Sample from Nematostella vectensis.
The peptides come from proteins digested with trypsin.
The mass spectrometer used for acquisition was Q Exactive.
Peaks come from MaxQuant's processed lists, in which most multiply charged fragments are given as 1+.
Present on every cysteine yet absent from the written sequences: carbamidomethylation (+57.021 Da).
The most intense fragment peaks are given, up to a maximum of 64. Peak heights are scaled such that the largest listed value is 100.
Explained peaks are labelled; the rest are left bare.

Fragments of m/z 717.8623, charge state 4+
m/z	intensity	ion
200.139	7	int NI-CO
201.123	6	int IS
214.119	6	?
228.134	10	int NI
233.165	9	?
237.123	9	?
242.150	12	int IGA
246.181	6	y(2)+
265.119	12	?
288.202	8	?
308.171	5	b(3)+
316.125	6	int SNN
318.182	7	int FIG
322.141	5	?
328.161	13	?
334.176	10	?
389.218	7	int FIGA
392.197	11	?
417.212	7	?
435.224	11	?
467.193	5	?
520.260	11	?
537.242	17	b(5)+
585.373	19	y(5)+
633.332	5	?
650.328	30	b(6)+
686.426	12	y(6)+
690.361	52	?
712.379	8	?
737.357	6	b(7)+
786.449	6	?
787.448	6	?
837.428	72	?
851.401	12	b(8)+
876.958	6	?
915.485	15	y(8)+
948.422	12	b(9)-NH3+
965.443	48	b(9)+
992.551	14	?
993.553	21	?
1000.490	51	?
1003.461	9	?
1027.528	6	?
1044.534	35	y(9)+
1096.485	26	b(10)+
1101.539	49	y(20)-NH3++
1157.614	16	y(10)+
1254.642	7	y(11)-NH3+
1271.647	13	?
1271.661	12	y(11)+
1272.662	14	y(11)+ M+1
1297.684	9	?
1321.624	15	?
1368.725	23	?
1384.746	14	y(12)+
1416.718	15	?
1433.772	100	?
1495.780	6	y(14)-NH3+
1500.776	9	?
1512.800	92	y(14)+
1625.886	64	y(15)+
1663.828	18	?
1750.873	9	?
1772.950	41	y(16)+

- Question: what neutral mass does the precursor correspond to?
  Taking the proton mass 1.00728 off the m/z and then multiplying by 4 gives 2867.420 Da.

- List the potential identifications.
  GHLDNISNNMFIGAINIENDTPNKVK (0.99)

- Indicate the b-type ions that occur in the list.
  b3, b5, b6, b7, b8, b9 and b10.

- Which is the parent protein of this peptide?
  aconitate hydratase (NEMVEDRAFT_v1g179073, A7RKR4), residues 511 to 536.

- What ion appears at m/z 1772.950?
  Ion y(16)+ is the peak at m/z 1772.950: the last 16 residues (FIGAINIENDTPNKVK), charge 1+.

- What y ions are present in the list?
  y2, y5, y6, y8, y9, y10, y11, y12, y14, y15 and y16.